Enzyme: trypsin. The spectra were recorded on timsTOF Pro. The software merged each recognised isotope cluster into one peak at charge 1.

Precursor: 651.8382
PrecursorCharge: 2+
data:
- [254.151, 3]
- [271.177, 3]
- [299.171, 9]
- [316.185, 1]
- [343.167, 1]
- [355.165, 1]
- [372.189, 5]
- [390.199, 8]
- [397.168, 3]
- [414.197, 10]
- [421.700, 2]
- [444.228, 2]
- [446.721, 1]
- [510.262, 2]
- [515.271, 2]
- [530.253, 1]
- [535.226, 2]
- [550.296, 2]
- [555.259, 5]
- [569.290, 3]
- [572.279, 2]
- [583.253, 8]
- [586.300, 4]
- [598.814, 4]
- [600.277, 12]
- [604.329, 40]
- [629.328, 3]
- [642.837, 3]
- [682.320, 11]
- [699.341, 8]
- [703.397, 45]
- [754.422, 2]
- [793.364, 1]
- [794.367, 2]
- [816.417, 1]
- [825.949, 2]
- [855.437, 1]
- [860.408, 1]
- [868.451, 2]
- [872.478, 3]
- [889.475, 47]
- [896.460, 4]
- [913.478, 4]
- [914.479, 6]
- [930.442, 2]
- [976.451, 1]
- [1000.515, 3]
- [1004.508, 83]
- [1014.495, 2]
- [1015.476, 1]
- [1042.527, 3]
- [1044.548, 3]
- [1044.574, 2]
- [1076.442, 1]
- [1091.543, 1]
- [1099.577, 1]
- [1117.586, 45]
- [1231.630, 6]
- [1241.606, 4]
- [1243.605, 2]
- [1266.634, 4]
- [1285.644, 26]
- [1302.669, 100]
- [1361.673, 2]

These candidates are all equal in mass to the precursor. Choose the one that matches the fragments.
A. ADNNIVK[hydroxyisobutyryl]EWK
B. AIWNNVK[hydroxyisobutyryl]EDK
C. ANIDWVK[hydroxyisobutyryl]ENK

C, that is, ANIDWVK[hydroxyisobutyryl]ENK.

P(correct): 90%
Assignments:
- y3, 390.199
- y4, 604.329
- y5, 703.397
- y6, 889.475
- y7, 1004.508
- y8, 1117.586
- y9, 1231.630
- b3, 299.171
- b4, 414.197
- b5, 600.277
- b6, 699.341
- b7, 913.478
- b8, 1042.527
- y3-H2O, 372.189
- y8-H2O, 1099.577
- y8-H2O++, 550.296
- b4-NH3, 397.168
- b5-NH3, 583.253
- b6-NH3, 682.320
- b7-NH3, 896.460
- a3, 271.177
- a5, 572.279
- precursor-H2O++, 642.837
- precursor, 1302.669
- int. WVK[hydroxyisobutyryl]E, 629.328